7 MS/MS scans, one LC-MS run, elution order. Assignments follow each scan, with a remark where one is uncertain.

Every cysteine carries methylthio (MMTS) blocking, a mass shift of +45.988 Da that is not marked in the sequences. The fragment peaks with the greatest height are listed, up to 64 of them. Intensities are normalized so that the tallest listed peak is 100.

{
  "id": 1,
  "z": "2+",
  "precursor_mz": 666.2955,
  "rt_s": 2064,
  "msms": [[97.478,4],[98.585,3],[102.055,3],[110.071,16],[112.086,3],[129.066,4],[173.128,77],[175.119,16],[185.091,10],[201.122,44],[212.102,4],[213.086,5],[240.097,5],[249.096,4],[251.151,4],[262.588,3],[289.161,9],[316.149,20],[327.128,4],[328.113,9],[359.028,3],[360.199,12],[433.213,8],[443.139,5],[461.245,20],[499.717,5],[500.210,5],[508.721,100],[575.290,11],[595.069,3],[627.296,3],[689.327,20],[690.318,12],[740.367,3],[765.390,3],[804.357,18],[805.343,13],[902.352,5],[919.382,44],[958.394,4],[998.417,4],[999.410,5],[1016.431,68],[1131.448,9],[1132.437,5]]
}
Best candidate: SLDPN(deam)DNNTANR - 0.55; alternatively SLDPNDN(deam)NTANR - 0.40
The doubt is over which residue is modified.
Peak assignments (top candidate):
* 508.721 = y9^2+
* 173.128 = a2
* 1016.431 = y9
* 919.382 = y8
* 201.122 = b2
* 689.327 = y6
* 316.149 = b3
* 461.245 = y4
* 804.357 = y7
* 175.119 = y1
* 360.199 = y3
* 575.290 = y5
* 185.091 = int. DP-28
* 328.113 = int. DPN(deam)
* 289.161 = y2
* 902.352 = y8-17
* 500.210 = y9-17^2+
* 213.086 = int. DP
* 443.139 = int. DPN(deam)D
* 499.717 = y9-18^2+
* 999.410 = y9-17
* 998.417 = y9-18
* 112.086 = R-17 immonium

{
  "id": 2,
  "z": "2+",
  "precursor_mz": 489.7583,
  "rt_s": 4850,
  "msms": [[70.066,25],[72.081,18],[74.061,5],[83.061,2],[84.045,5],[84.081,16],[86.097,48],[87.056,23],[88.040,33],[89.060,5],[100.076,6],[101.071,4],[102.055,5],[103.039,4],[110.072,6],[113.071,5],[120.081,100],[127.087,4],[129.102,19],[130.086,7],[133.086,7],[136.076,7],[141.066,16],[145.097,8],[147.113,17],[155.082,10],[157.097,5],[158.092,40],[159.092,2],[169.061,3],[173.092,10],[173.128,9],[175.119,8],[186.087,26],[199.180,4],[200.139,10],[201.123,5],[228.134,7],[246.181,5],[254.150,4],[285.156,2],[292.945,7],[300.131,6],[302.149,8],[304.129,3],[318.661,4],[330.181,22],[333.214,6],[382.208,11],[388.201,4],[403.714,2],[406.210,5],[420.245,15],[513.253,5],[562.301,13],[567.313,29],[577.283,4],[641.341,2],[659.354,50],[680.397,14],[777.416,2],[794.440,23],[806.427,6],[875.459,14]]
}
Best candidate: ATFPGVQMK - 0.99
Peak assignments:
* 120.081 = F immonium
* 659.354 = y6
* 70.066 = P immonium
* 330.181 = y6^2+
* 129.102 = y1-18
* 72.081 = V immonium
* 147.113 = y1
* 84.081 = K-17 immonium
* 562.301 = y5
* 382.208 = int. PGVQ
* 173.092 = b2
* 155.082 = b2-18
* 145.097 = a2
* 302.149 = b3-18
* 130.086 = y1-17
* 806.427 = y7
* 406.210 = y3
* 74.061 = T immonium
* 84.045 = Q-17 immonium
* 388.201 = y3-18
* 101.071 = Q immonium
* 254.150 = int. PGV
* 285.156 = int. GVQ
* 403.714 = y7^2+

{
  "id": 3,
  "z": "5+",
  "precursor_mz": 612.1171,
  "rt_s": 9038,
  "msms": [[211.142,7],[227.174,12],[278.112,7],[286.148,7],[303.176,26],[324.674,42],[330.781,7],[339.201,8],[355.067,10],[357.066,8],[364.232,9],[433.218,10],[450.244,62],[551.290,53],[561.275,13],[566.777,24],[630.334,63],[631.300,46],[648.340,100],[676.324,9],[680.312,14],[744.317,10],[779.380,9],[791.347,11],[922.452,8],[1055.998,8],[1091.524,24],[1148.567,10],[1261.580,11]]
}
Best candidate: LIHGPHAEYNEIQGWDHLALLPTFGAR as its M+1 isotope - 0.90
Peak assignments:
* 648.340 = y6
* 630.334 = y6-18
* 450.244 = y4
* 551.290 = y5
* 631.300 = b11^2+
* 324.674 = y6^2+
* 303.176 = y3
* 1091.524 = b19^2+
* 566.777 = b10^2+
* 227.174 = b2
* 1261.580 = b11
* 433.218 = y4-17
* 364.232 = b3
* 1055.998 = b18^2+
* 286.148 = y3-17
* 278.112 = int. YN
* 211.142 = int. LP

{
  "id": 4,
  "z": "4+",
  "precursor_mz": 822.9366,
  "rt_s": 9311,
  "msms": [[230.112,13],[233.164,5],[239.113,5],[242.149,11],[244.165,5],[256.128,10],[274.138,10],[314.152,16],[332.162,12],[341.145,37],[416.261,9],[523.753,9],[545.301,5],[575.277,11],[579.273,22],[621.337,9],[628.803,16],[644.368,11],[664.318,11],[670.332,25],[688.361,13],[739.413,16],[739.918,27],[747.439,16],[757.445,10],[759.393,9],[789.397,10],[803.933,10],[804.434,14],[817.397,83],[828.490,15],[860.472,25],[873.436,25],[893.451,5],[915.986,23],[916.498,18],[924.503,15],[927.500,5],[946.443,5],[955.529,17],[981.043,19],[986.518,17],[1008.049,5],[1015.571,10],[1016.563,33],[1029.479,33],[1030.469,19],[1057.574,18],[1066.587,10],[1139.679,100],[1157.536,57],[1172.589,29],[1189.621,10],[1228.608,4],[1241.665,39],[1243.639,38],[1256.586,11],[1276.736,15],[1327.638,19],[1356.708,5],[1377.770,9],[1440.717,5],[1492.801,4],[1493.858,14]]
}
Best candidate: RPWTEFPDQVAIQLNDTHPTLAIVELQR as its M+1 isotope - 0.99
Peak assignments:
* 1139.679 = y10
* 817.397 = b6
* 1157.536 = b9
* 341.145 = int. PDQ
* 1016.563 = y18^2+
* 1029.479 = b8
* 670.332 = b5
* 860.472 = y15^2+
* 915.986 = y16-17^2+
* 579.273 = b9^2+
* 1327.638 = b11
* 981.043 = y17^2+
* 1057.574 = y19-17^2+
* 916.498 = y24^3+
* 628.803 = b10^2+
* 924.503 = y16^2+
* 828.490 = y7
* 1276.736 = y11
* 804.434 = y14^2+ isotope
* 644.368 = y5
* 664.318 = b11^2+
* 1256.586 = b10
* 242.149 = int. IQ
* 757.445 = y6
* 803.933 = y14^2+
* 1377.770 = y12
* 416.261 = y3
* 759.393 = y26^4+
* 545.301 = y4
* 1008.049 = y18-17^2+
* 1440.717 = b12
* 239.113 = int. TH
* 1228.608 = a10
* 1492.801 = y13

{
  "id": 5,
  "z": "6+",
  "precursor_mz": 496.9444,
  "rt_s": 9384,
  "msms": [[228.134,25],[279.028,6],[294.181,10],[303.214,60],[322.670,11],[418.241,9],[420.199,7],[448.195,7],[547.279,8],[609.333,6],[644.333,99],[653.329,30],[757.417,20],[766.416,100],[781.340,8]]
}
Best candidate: QQAHFWKPVLNLDKLWTLIPEDKR as its M+1 isotope - 0.60
Peak assignments:
* 644.333 = y5
* 303.214 = y2
* 228.134 = int. LN
* 757.417 = y6
* 322.670 = y5^2+
* 418.241 = y3
* 547.279 = y4
* 781.340 = b6-17
* 448.195 = b4-17
* 609.333 = b10-18^2+

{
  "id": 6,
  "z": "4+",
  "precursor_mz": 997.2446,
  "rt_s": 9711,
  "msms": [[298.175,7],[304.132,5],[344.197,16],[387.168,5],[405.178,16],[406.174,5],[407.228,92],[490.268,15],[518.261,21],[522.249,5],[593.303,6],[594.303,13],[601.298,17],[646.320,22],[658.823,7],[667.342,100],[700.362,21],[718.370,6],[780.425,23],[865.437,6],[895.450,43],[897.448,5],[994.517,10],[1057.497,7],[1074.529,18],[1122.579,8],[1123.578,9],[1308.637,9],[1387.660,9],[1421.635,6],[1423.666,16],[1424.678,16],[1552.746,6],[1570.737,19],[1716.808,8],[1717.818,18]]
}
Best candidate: SLGM(ox)IQSINNIEAYPVTGYTVFFN(deam)GEQVDIPYPYK as its M+1 isotope - 0.90
Peak assignments:
* 667.342 = y5
* 407.228 = y3
* 895.450 = y7
* 780.425 = y6
* 646.320 = b6
* 518.261 = b5
* 1570.737 = y13
* 1074.529 = b10
* 1717.818 = y14
* 1424.678 = y12 isotope
* 405.178 = b4
* 1423.666 = y12
* 490.268 = a5
* 994.517 = y8
* 1123.578 = y9 isotope
* 1308.637 = y11
* 1122.579 = y9
* 1057.497 = b10-17
* 298.175 = int. PVT
* 387.168 = b4-18

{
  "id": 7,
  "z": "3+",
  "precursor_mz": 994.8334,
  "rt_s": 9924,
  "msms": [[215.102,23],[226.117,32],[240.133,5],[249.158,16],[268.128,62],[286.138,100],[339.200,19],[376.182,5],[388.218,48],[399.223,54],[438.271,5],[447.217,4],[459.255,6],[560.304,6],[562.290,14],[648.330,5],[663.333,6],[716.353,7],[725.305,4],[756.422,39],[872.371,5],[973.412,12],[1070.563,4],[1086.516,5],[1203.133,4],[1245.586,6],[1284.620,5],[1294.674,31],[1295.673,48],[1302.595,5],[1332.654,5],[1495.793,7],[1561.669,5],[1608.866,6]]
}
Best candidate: LYPQ(deam)IVPFHVLLEETDLTFYDANDK as its M+1 isotope - 0.60; alternatively LYPQIVPFHVLLEETDLTFYDANDK as its M+2 isotope - 0.25
The 1 Da shift has two readings: isotope or deamidation.
Peak assignments (top candidate):
* 249.158 = a2
* 973.412 = y8
* 872.371 = y7
* 1086.516 = y9
* 376.182 = y3
* 1302.595 = y11
* 725.305 = y6
* 447.217 = y4

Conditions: This sample is of Saccharomyces cerevisiae origin. Sample details: material: whole cell lysate, affinity pulldown eluate; medium: YPD; time: mid-exponential phase. Enzyme used for proteolysis: trypsin. Which instrument? Q Exactive.